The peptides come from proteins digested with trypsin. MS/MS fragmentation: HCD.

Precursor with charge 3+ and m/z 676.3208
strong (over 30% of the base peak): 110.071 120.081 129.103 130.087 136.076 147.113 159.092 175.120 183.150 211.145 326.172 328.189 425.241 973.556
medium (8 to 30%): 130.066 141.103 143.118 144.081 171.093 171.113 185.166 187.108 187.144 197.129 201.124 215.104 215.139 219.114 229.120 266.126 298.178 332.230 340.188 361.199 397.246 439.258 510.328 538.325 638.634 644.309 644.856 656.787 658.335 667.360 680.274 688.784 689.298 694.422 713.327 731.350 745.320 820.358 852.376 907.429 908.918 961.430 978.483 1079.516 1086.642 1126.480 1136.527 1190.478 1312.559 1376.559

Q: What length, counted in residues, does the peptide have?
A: Its length is 17 residues.

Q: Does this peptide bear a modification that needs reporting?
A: The answer is yes: oxidation on M13.

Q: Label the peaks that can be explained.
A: y1 +K (147.11), y3 +GK (332.23), y6 +HM[Oxidation]D (731.35), y10 (1190.48), y11 +W (1376.56), y11++ (688.78), y12++ +I (745.32), y14++ +DV (852.38), y15++ +L (908.92), y16+++ +P (638.63), b2 +IP (211.15), b4 +LD (439.26), b5 +V (538.33), y1-H2O (129.10), y1-NH3 (130.09), y10-CH4SO (1126.48), y11-CH4SO (1312.56), y11-CH4SO++ (656.79), y11-NH3++ (680.27), y12-CH4SO++ (713.33), a2 (183.15), a5 (510.33), internal-PLD (326.17), internal-LDV (328.19), internal-PLDV (425.24), imm(H) (110.07), imm(W) (159.09)

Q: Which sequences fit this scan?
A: IPLDVIWNDDDHM[Oxidation]DGKK - 99%